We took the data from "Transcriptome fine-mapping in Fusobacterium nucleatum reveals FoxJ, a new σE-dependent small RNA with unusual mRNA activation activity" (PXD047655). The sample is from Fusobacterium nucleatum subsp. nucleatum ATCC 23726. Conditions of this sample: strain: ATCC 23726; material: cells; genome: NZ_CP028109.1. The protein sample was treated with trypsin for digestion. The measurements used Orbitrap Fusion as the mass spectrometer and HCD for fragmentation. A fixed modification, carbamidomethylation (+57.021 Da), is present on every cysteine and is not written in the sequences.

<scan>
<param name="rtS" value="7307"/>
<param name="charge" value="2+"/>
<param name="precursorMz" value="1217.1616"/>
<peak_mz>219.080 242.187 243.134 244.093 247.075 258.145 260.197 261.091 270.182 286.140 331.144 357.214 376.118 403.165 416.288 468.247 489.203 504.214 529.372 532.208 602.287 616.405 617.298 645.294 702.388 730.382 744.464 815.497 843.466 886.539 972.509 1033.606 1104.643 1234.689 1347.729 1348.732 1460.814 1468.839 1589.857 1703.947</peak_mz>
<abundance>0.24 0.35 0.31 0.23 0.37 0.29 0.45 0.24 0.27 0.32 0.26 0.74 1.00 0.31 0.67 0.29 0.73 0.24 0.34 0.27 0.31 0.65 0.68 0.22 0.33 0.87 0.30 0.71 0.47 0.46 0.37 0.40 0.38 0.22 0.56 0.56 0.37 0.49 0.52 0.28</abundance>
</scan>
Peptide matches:
1) LKDMELIELNEAFAAQSLGVIK as its M+1 isotope, 90%
Chemical formula: C109H182N26O34S
Share of listed intensity explained: 83%
Backbone bonds with an ion: 16 of 21
Observed mass: 2432.309 Da (M+1 peak)
Order not shown by the fragments: L1-K2, M4-E5, N10-E11, G19-V20, I21-K22
Marked peaks: 219.080 = int DM-CO; 242.187 = b_2; 243.134 = int EL; 244.093 = int NE; 247.075 = int DM; 258.145 = int SLG; 260.197 = y_2; 261.091 = int ME; 270.182 = int LGV; 357.214 = b_3; 376.118 = int DME; 416.288 = y_4; 489.203 = int DMEL; 504.214 = int KDME; 529.372 = y_5; 616.405 = y_6; 617.298 = b_5; 702.388 = a_6; 730.382 = b_6; 744.464 = y_7; 815.497 = y_8; 843.466 = b_7; 886.539 = y_9; 972.509 = b_8; 1033.606 = y_10; 1104.643 = y_11; 1347.729 = y_13; 1348.732 = y_13 iso1; 1460.814 = y_14; 1589.857 = y_15